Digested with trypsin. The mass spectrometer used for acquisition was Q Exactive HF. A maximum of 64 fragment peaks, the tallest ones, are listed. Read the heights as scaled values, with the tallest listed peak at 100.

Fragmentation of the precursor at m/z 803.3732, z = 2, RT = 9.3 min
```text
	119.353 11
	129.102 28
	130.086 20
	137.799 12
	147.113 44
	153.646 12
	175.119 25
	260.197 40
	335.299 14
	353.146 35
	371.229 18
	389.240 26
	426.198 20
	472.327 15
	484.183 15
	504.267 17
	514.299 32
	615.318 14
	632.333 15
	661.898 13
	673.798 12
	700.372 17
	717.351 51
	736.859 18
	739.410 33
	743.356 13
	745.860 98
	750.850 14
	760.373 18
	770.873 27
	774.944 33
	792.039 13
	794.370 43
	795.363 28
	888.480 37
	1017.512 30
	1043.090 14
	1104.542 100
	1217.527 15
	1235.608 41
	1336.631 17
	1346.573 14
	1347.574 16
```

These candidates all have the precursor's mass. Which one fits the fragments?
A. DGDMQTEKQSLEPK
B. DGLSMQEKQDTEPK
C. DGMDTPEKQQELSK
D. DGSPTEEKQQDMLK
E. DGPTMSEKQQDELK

Candidate E, DGPTMSEKQQDELK.

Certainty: 99%
Ions assigned: {"129.102": "y1-H2O", "130.086": "y1-NH3", "147.113": "y1", "260.197": "y2", "353.146": "b4-H2O", "371.229": "y3-H2O", "389.240": "y3", "484.183": "b5-H2O", "504.267": "y4", "632.333": "y5", "717.351": "y12²⁺", "736.859": "y13-H2O²⁺", "743.356": "y6-NH3", "745.860": "y13²⁺", "760.373": "y6", "794.370": "precursor-H2O²⁺", "888.480": "y7", "1017.512": "y8", "1104.542": "y9", "1217.527": "b11", "1235.608": "y10", "1336.631": "y11", "1346.573": "b12", "1347.574": "b12 M+1"}